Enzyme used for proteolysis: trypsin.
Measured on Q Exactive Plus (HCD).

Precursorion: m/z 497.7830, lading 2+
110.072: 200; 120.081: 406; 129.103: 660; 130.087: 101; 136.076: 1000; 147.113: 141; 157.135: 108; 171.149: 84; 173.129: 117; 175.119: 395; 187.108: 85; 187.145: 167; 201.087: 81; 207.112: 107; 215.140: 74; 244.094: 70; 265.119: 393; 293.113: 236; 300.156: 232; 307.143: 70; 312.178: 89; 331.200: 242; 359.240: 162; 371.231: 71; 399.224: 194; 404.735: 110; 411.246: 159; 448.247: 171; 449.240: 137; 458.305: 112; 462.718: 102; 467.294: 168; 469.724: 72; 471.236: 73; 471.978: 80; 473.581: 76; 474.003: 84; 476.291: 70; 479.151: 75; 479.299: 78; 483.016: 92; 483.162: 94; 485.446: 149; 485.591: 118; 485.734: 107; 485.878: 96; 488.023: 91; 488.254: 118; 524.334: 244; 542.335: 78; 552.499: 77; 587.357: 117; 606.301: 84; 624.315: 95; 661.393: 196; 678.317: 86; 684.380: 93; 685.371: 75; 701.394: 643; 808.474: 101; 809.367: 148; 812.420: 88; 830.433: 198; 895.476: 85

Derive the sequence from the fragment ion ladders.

The neutral mass is 993.551 Da for the 2+ precursor at m/z 497.7830.

y-ion ladder, read starting at the C-terminus, from H2O plus a proton (19.018):
y1 175.119: +156.101 = R
y2 312.178: +137.059 = H
y3 411.246: +99.068 = V
y4 524.334: +113.088 = L/I
y5 661.393: +137.059 = H
y7 895.476: +234.083 = a gap consistent with A + Y, or F + S, or M(+15.99) + S
From the last y ion to the intact peptide (MH+): 99.08 = V

b series, N-terminal residue first, counted from a proton (1.007):
b2 187.108: +186.101 = a gap consistent with S + V
b4 471.236: +284.128 = a gap consistent with F + H

Joining the ladders at b 187.108 and y 895.476: 87.02 = S
Joining the ladders at b 187.108 and y 661.393: 147.07 = F

VSFHLVHR matches; calculated mass 993.551 Da. Note that the steps do not separate L from I.

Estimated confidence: firm, 99%
Peak assignments: 120.08 = immonium F; 175.12 = y1+; 524.33 = y4+; 331.20 = y5++; 110.07 = immonium H; 661.39 = y5+; 448.25 = y7++; 411.25 = y3+; 404.74 = y6++; 312.18 = y2+; 187.11 = b2+; 895.48 = y7+; 471.24 = b4+